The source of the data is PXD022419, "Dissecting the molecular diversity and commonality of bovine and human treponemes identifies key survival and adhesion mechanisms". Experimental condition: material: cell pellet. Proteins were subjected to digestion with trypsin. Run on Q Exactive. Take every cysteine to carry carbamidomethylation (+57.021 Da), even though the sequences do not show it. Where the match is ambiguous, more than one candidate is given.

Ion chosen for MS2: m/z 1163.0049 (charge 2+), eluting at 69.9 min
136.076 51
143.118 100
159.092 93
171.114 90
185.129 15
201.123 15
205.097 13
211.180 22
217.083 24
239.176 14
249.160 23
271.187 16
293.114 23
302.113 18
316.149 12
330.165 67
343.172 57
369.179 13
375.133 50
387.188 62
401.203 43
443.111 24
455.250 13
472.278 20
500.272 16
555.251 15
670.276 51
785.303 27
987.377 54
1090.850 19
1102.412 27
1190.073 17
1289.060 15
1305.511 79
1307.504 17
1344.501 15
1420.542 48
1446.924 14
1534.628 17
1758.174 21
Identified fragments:
m/z 205.097: y1
m/z 1305.511: y11
m/z 1420.542: y12
m/z 171.114: b2
m/z 387.188: b4
m/z 500.272: b5
m/z 302.113: y2-NH3
m/z 369.179: b4-H2O
m/z 143.118: a2
m/z 472.278: a5
m/z 201.123: int. VT
m/z 217.083: int. TD
m/z 293.114: int. YE
m/z 316.149: int. VTD
m/z 330.165: int. TDL
m/z 343.172: int. DAR
m/z 136.076: imm Y
m/z 159.092: imm W
Best hit: AVTDLYEIDARDPDDMADNW
Posterior probability: 90%
Chemical formula: C99H145N25O38S
Calculated mass: 2323.9903 Da
Bonds covered: 6 of 19
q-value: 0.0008
Source protein: Flagellar filament outer layer protein FlaA (FUT82_03555, A0A0B7GZY4)
Location: 232-251
Precursor neutral mass: 2323.995 Da
Order not fixed by the main ion series: A1-V2, T3-D4, Y6-I8, A10-N19